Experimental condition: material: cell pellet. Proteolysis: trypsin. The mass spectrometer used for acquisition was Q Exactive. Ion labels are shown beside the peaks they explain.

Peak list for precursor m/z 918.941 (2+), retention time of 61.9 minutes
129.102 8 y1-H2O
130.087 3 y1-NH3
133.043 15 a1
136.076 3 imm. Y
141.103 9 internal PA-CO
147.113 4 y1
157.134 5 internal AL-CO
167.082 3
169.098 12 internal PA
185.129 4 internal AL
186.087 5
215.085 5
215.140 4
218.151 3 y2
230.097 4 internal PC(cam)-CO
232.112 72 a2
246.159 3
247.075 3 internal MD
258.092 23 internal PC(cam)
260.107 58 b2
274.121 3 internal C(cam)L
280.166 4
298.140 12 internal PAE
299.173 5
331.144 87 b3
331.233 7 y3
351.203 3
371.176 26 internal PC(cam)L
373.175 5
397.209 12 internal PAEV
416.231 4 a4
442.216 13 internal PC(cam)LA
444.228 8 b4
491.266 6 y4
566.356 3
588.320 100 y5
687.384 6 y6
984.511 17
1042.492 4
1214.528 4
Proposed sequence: C(cam)VALMDYPAEVPC(cam)LAK (99%)
Mods: carbamidomethylation on C1 and carbamidomethylation on C13
Formula: C80H129N19O24S3
Calculated mass: 1835.8620 Da
Intensity explained: 89%
Bond coverage: 9 of 15